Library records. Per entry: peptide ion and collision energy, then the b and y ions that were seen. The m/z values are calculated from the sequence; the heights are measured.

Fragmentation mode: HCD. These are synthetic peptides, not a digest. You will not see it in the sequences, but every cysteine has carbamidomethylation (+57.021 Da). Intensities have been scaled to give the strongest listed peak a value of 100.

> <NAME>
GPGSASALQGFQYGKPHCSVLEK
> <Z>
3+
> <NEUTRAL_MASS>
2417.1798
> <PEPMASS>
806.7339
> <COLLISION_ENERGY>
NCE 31
# mz	relative abundance	Ion
147.113	26	y1
155.081	54	b2
212.103	27	b3
276.155	13	y2
299.135	24	b4
370.172	21	b5
389.239	19	y3
485.245	21	y8++
575.340	10	y5
641.325	9	b8
659.335	13	y11++
723.364	13	y12++
735.371	15	y6
769.384	9	b9
825.409	64	y14++
826.405	18	b10
872.429	14	y7
889.438	37	y15++
945.980	49	y16++
969.482	92	y8
981.499	50	y17++
1015.481	14	b20++
1025.015	100	y18++
1060.533	63	y19++
1097.577	15	y9
1104.049	17	y20++
1132.560	57	y21++
1154.599	22	y10
1317.662	20	y11
1649.810	11	y14
//

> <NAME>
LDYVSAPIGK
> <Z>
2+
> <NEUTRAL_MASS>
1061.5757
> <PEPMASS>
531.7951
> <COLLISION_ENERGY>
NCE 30
# mz	relative abundance	Ion
147.113	14	y1
204.134	14	y2
229.118	43	b2
317.218	3	y3
392.182	28	b3
414.271	44	y4
417.740	3	y8++
485.308	15	y5
491.250	4	b4
572.340	100	y6
671.409	39	y7
834.472	47	y8
949.499	27	y9
//

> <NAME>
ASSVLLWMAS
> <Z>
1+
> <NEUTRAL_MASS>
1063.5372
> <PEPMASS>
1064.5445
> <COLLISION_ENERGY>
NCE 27
# mz	relative abundance	Ion
159.076	3	b2
246.108	3	b3
308.127	14	y3
345.177	23	b4
458.261	87	b5
494.207	30	y4
571.345	98	b6
607.291	12	y5
720.375	6	y6
757.424	100	b7
888.465	75	b8
959.502	44	b9
//

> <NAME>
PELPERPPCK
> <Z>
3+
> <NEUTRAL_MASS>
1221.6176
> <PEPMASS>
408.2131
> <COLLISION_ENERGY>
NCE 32
# mz	relative abundance	Ion
147.113	10	y1
227.103	50	b2
251.128	1	y4++
307.143	5	y2
329.179	3	y5++
340.187	8	b3
361.695	5	b6++
393.700	1	y6++
404.196	5	y3
410.222	7	b7++
437.239	1	b4
442.226	100	y7++
458.748	1	b8++
498.768	9	y8++
501.249	17	y4
538.763	1	b9++
563.290	2	y9++
657.350	10	y5
722.383	1	b6
786.393	16	y6
883.445	48	y7
996.530	1	y8
//

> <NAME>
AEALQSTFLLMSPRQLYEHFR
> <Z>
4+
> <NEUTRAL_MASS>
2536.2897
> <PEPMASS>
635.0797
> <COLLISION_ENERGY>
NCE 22
# mz	relative abundance	Ion
175.119	1	y1
201.087	100	b2
272.124	71	b3
322.187	1	y2
376.180	1	y5++
385.208	27	b4
415.888	1	y9+++
444.898	1	y10+++
459.246	1	y3
488.579	4	y11+++
513.267	12	b5
526.273	9	y12+++
563.968	8	y13+++
588.289	3	y4
600.299	3	b6
612.991	12	y14+++
623.328	17	y9++
646.673	10	y15+++
666.844	35	y10++
675.684	50	y16+++
701.346	3	b7
718.370	85	y17+++
732.364	52	y11++
751.352	3	y5
756.065	35	y18+++
779.744	64	y19+++
788.906	40	y12++
822.758	2	y20+++
837.438	2	b15++
845.448	23	y13++
848.415	5	b8
918.983	17	y14++
961.499	4	b9
969.506	7	y15++
1013.022	24	y16++
1074.583	2	b10
1077.052	10	y17++
//

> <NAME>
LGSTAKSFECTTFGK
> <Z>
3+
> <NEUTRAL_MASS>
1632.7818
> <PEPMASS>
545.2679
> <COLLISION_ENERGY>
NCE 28
# mz	relative abundance	Ion
147.113	6	y1
171.113	18	b2
204.134	6	y2
258.145	4	b3
351.203	5	y3
357.168	2	y6++
359.193	1	b4
452.250	5	y4
461.237	1	b9++
538.740	1	y9++
541.253	1	b10++
553.298	8	y5
558.325	1	b6
602.787	8	y10++
638.306	13	y11++
688.829	15	y12++
713.329	12	y6
732.345	50	y13++
760.856	100	y14++
792.425	1	b8
842.371	6	y7
921.468	2	b9
989.440	4	y8
1076.472	13	y9
1204.567	2	y10
1275.604	1	y11
//